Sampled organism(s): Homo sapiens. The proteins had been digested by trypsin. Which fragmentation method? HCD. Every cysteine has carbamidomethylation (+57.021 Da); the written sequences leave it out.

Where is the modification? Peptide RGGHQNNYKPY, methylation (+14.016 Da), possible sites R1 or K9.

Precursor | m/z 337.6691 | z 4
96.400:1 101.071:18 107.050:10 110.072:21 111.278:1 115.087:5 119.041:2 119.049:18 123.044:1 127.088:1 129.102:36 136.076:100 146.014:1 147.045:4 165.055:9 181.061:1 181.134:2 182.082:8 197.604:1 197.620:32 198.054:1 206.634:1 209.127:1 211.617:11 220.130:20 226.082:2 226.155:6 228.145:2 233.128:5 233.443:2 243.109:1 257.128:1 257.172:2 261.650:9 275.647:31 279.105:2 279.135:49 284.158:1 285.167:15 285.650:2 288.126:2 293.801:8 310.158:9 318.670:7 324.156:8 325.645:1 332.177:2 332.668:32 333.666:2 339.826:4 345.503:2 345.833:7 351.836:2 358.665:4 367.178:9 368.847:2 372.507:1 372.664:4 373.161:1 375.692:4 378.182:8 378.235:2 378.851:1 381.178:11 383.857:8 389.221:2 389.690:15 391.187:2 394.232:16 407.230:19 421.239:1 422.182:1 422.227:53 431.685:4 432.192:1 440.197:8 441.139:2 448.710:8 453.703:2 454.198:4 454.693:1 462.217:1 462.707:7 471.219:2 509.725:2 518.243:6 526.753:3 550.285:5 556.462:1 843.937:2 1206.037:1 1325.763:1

The fragment evidence, b5++ at 275.647, b6++ at 332.668 and b4 at 422.227, agrees with R1 but not with K9. The modified site is R1, giving R[Methyl]GGHQNNYKPY.

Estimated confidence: 0.99
Peaks accounted for:
101.071: imm Q
110.072: imm H
136.076: imm Y
182.082: y1
211.617: b4++
226.155: KP internal
228.145: b2
243.109: QN internal
257.172: a3
275.647: b5++
279.135: y2
285.167: b3
285.650: y4++
324.156: b6-NH3++
332.668: b6++
381.178: b7-NH3++
389.221: y3-H2O
389.690: b7++
394.232: a4
407.230: y3
422.227: b4
462.217: b8-H2O++
462.707: b8-NH3++
471.219: b8++
526.753: b9-NH3++
550.285: b5